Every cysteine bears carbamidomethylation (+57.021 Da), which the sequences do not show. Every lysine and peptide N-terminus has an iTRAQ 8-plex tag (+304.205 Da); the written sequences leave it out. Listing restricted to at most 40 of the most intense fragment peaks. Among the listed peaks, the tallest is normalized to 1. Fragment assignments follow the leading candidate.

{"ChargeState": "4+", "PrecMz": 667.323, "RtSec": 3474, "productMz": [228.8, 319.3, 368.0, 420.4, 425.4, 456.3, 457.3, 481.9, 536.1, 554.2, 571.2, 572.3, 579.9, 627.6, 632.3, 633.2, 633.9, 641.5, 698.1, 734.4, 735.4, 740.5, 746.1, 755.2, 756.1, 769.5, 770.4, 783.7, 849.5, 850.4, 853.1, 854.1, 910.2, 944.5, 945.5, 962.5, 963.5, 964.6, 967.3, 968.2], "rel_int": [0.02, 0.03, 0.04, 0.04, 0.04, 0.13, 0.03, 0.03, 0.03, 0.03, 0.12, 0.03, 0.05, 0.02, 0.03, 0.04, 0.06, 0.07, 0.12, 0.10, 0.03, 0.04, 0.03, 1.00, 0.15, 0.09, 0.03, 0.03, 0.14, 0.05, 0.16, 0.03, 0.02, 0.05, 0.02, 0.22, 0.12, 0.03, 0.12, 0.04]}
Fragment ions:
755.2	b(11)^2
962.5	y(8)
853.1	b(13)^2
849.5	y(7)
456.3	y(4)
967.3	b(15)^2
698.1	b(10)^2
963.5	y(8) M+1
734.4	y(6)
769.5	b(4)
641.5	b(9)^2
850.4	y(7) M+1
579.9	y(10)^2
944.5	y(8)-H2O
420.4	b(1)
735.4	y(6) M+1
481.9	y(8)^2
319.3	y(3)
770.4	b(4) M+1
457.3	y(4) M+1
First choice: DSFDDRGPSLNPVLDYDHGSR
Probability: 99%
Modifications: only the fixed ones
Calculated mass: 2665.2675 Da
Explained intensity: 75%
Backbone bonds with an ion: 10 of 20
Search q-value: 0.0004

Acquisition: The sample under study is from Rattus rattus. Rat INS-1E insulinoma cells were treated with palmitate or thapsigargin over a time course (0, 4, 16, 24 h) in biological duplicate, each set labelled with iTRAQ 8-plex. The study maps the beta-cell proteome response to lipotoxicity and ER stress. Sample details: material: INS-1E insulinoma cells; strain: INS-1E. The enzyme used for digestion was trypsin. Instrument: LTQ Orbitrap Velos (fragmentation by CID). MS2 resolution: low (0.5 m/z tolerance).